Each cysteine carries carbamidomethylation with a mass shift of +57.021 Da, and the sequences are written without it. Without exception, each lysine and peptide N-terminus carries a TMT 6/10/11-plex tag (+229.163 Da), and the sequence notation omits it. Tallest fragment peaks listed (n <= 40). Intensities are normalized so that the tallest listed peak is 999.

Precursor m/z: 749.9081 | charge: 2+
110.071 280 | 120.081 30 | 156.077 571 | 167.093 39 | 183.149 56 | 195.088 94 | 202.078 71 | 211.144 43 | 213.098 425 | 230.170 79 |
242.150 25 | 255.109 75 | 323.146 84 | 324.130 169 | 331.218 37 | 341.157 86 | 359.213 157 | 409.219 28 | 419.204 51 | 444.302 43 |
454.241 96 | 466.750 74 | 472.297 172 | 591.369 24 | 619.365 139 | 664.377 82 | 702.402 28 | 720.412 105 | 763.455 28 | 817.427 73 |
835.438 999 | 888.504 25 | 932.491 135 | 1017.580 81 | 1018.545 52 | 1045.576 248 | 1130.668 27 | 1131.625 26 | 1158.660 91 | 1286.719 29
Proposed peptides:
1. EIFTDPILQGH (prob. 99%)
Modifications: only the fixed ones
Precursor neutral mass: 1497.802 Da
Order not shown by the fragments: none
Peak assignments: 156.077 -> y1 +H, 213.098 -> y2 +G, 341.157 -> y3 +Q, 454.241 -> y4 +L, 664.377 -> y6 +PI, 359.213 -> b1 +E, 472.297 -> b2 +I, 619.365 -> b3 +F, 720.412 -> b4 +T, 835.438 -> b5 +D, 932.491 -> b6 +P, 1045.576 -> b7 +I, 1158.660 -> b8 +L, 1286.719 -> b9 +Q, 195.088 -> y2-18, 323.146 -> y3-18, 324.130 -> y3-17, 702.402 -> b4-18, 817.427 -> b5-18, 331.218 -> a1, 444.302 -> a2, 591.369 -> a3, 1017.580 -> a7, 1130.668 -> a8, 183.149 -> int(PI-28), 211.144 -> int(PI), 242.150 -> int(LQ), 110.071 -> imm(H), 120.081 -> imm(F), 230.170 -> tag ion

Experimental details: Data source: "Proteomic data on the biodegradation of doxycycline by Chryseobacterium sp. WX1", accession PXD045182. The sample under study is from Chryseobacterium sp. P567. Recorded for this sample: strain: WX1; material: cells; time: 24 h; medium: doxycycline degradation medium. Protease for the digest: trypsin. Measured on Orbitrap Exploris 480 (HCD).